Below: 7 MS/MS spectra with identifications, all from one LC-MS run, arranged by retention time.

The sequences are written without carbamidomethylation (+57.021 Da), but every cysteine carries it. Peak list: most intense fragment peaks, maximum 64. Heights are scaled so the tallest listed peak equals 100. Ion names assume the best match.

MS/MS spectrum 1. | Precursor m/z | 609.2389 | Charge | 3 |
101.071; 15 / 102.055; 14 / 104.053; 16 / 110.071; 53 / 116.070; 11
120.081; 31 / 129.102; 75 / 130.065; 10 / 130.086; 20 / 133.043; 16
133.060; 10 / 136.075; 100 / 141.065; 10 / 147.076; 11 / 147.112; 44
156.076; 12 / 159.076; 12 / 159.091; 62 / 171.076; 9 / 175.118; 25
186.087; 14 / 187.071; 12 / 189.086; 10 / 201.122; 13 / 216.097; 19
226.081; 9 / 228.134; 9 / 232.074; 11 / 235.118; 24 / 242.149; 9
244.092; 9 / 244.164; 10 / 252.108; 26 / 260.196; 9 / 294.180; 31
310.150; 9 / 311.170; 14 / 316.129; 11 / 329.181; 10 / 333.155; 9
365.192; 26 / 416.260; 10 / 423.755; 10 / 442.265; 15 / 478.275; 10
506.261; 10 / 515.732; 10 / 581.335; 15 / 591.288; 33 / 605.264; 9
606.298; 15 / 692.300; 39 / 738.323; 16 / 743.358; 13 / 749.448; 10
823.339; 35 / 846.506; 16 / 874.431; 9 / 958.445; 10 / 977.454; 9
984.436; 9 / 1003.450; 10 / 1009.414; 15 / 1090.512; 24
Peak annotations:
y(1) 147.11
y(2) 244.16
y(5) 605.26
y(6) 692.30
y(7) 823.34
y(8) 1009.41
b(2) 187.07
y(1)-H2O 129.10
y(1)-NH3 130.09
a(2) 159.08
E immonium 102.06
M immonium 104.05
C(cam) immonium 133.04
W immonium 159.09
Putative peptide: GECGNNNAWMSSNCPK (very likely, 90%)
Mods: only the fixed ones; Backbone bonds with an ion: 7 of 15; Neutral mass: 1824.695 Da

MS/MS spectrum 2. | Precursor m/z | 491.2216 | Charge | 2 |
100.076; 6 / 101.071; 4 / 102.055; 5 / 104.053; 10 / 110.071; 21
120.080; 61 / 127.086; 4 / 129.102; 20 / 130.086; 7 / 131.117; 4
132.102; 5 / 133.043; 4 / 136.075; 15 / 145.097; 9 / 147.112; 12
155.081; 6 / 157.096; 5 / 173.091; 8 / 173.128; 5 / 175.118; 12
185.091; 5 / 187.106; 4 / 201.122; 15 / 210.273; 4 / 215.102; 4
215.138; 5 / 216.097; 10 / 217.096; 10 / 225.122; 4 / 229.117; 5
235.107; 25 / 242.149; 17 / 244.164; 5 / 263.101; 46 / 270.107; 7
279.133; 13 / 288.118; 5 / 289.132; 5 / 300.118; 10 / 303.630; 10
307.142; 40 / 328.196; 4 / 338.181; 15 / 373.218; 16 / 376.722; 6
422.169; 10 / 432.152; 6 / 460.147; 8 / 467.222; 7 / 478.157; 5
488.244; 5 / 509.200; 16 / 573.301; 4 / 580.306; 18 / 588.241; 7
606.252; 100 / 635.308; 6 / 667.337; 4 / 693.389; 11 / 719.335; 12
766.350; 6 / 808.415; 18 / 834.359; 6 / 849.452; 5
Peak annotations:
y(1) 147.11
y(2) 307.14
y(3) 422.17
y(4) 509.20
y(5) 606.25
y(5)++ 303.63
y(6) 719.34
y(7) 834.36
b(2) 263.10
y(1)-H2O 129.10
y(1)-NH3 130.09
y(2)-H2O 289.13
y(5)-H2O 588.24
a(2) 235.11
PS-CO internal 157.10
PS internal 185.09
DI-CO internal 201.12
DI internal 229.12
PSD internal 300.12
PSDC internal 460.15
F immonium 120.08
C(cam) immonium 133.04
Putative peptide: FDIPSDCK (near certain, 99%)
Mods: only the fixed ones; Backbone bonds with an ion: 7 of 7; Neutral mass: 980.429 Da

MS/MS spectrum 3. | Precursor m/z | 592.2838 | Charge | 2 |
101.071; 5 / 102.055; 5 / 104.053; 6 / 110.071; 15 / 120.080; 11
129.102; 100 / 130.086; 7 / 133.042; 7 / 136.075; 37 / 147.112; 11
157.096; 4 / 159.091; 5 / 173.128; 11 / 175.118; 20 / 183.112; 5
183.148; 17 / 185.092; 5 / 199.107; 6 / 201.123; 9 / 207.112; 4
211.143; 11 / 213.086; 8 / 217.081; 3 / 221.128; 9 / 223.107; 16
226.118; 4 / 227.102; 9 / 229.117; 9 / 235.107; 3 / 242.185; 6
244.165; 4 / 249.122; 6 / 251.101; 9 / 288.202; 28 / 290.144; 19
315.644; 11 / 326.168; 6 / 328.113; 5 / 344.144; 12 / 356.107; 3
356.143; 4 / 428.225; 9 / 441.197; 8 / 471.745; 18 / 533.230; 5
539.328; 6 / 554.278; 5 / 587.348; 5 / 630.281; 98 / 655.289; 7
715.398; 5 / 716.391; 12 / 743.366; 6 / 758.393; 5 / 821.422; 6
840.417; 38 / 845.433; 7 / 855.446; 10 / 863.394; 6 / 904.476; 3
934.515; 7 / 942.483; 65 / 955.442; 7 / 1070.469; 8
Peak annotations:
y(1) 175.12
y(2) 290.14
y(5) 533.23
y(6) 630.28
y(6)++ 315.64
y(7) 743.37
y(8) 840.42
y(9) 955.44
y(10) 1070.47
b(2) 229.12
b(3) 344.14
b(4) 441.20
b(5) 554.28
a(2) 201.12
PGA internal 226.12
DPL internal 326.17
DDP internal 328.11
Putative peptide: IDDPLPGADDR (near certain, 99%)
Mods: none; Backbone bonds with an ion: 8 of 10; Neutral mass: 1182.553 Da

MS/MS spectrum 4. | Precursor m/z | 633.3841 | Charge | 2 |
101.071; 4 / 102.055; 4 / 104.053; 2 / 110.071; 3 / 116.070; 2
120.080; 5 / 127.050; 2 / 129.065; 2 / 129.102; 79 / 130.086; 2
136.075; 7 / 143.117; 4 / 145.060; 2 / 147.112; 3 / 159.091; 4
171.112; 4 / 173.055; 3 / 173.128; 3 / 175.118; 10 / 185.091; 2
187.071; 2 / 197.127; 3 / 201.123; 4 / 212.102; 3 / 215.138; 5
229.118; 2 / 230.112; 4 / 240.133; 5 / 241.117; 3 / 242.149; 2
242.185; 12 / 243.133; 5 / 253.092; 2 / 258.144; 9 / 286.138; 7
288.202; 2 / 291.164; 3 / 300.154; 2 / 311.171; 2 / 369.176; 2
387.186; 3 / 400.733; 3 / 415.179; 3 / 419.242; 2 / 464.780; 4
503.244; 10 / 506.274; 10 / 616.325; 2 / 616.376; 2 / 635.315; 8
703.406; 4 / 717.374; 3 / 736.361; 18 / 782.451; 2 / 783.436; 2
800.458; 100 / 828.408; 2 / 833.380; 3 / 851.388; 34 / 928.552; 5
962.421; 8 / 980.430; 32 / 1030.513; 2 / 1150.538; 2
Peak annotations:
y(1) 175.12
y(5) 616.38
y(6) 703.41
y(7) 800.46
y(7)++ 400.73
y(8) 928.55
y(8)++ 464.78
y(7)-H2O 782.45
y(7)-NH3 783.44
a(2) 197.13
Q immonium 101.07
Putative peptide: [Gln->pyro-Glu]-QILKPSLNLTR (near certain, 99%)
Mods: cyclisation to pyroglutamate on the N-terminus; Backbone bonds with an ion: 5 of 10; Neutral mass: 1264.754 Da

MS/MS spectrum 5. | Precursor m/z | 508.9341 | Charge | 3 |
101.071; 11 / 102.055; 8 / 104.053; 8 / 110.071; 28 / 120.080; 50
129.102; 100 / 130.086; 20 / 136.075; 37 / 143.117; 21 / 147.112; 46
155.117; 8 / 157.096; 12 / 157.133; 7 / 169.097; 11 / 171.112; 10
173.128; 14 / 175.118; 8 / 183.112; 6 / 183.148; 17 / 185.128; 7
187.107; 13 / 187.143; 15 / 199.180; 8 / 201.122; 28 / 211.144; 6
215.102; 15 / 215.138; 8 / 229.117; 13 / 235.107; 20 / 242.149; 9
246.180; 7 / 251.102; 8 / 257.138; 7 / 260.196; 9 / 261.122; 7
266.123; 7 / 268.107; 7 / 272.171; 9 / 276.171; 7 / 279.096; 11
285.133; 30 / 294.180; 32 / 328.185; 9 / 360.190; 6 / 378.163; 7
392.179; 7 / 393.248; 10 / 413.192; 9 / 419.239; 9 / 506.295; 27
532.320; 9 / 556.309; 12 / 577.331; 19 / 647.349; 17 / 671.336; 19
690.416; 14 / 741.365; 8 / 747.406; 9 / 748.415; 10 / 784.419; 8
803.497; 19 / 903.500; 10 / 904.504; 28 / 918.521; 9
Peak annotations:
y(1) 147.11
y(2) 294.18
y(3) 393.25
y(4) 556.31
y(5) 671.34
y(6) 784.42
b(2) 157.10
b(7) 741.37
y(1)-NH3 130.09
a(2) 129.10
a(3) 276.17
DYV internal 378.16
LDY internal 392.18
FHQ internal 413.19
Q immonium 101.07
H immonium 110.07
F immonium 120.08
Y immonium 136.08
Putative peptide: GVFHQTALDYVFK (near certain, 99%)
Mods: none; Backbone bonds with an ion: 7 of 12; Neutral mass: 1523.780 Da

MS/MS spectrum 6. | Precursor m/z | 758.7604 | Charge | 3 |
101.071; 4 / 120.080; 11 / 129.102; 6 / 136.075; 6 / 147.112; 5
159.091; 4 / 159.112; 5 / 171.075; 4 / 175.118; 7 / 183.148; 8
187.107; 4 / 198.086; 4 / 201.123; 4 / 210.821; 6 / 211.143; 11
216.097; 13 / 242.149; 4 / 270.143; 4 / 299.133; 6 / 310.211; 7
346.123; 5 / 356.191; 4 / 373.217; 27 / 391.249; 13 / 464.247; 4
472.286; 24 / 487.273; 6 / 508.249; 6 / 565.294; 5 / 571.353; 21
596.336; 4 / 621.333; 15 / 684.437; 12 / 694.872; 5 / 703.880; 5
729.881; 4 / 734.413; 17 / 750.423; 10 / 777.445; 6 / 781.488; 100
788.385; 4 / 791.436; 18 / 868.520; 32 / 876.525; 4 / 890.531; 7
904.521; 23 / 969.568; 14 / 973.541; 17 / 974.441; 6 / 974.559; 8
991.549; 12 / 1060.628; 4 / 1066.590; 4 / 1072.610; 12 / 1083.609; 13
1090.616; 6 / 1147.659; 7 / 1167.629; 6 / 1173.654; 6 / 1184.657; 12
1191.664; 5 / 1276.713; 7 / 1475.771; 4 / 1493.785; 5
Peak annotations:
y(1) 175.12
y(3) 373.22
y(4) 472.29
y(5) 571.35
y(6) 684.44
y(7) 781.49
y(7)++ 391.25
y(8) 868.52
y(9) 969.57
y(10) 1083.61
y(11) 1184.66
b(5) 508.25
b(6) 621.33
b(7) 734.41
b(8) 791.44
b(9) 904.52
b(10) 991.55
b(11) 1090.62
b(12) 1191.66
b(12)++ 596.34
b(14)++ 703.88
b(15) 1493.79
y(3)-NH3 356.19
y(10)-NH3 1066.59
y(11)-NH3 1167.63
b(10)-H2O 973.54
b(10)-H2O++ 487.27
b(11)-H2O 1072.61
b(12)-H2O 1173.65
b(14)-H2O++ 694.87
b(15)-H2O 1475.77
a(9) 876.53
SV-CO internal 159.11
PL-CO internal 183.15
SV internal 187.11
TN-H2O internal 198.09
IS internal 201.12
PL internal 211.14
TN internal 216.10
PLV internal 310.21
Putative peptide: ALEHGLIGISVTNTSPLVVPTR (very likely, 90%)
Mods: none; Backbone bonds with an ion: 16 of 21; Neutral mass: 2273.259 Da

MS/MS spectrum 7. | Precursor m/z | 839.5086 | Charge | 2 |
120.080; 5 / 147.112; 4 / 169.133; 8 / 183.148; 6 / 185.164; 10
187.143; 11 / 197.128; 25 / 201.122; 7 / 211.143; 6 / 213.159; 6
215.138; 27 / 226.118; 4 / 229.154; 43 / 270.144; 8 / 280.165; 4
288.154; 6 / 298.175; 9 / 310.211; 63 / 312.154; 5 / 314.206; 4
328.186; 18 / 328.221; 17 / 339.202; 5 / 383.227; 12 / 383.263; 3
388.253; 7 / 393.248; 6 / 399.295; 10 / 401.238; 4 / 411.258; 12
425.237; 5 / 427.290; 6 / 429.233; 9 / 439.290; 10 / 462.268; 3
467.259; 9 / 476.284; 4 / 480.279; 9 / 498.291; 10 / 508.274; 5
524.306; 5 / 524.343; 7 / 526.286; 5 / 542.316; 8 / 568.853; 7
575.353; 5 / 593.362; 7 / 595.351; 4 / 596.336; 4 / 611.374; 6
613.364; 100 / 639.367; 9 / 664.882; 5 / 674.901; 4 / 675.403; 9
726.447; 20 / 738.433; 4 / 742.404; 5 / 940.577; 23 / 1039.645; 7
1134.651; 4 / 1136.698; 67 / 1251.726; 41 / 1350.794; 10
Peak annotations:
y(1) 147.11
y(3) 388.25
y(5) 613.36
y(6) 726.45
y(8) 940.58
y(9) 1039.65
y(10) 1136.70
y(10)++ 568.85
y(11) 1251.73
y(12) 1350.79
b(2) 215.14
b(3) 328.22
b(4) 427.29
b(5) 542.32
b(6) 639.37
b(7) 738.43
y(5)-NH3 596.34
b(2)-H2O 197.13
b(3)-H2O 310.21
b(5)-H2O 524.31
a(2) 187.14
a(4) 399.30
a(6) 611.37
LP-CO internal 183.15
LV-CO internal 185.16
VT internal 201.12
LP internal 211.14
LV internal 213.16
PQ internal 226.12
PVT-H2O internal 280.17
PVT internal 298.18
VDP internal 312.15
TLV internal 314.21
LVD internal 328.19
LPQ internal 339.20
PVTL internal 411.26
LVDP internal 425.24
TLVD internal 429.23
PQLQ internal 467.26
PVTLL internal 524.34
Putative peptide: LTLVDPVTLLPQLQK (near certain, 99%)
Mods: none; Backbone bonds with an ion: 10 of 14; Neutral mass: 1677.003 Da

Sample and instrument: This sample is of Actinia fragacea origin. Sample details: extract: SDT buffer protein extract, trypsin digest. The peptides result from digestion with trypsin. The instrument in this experiment was Q Exactive HF.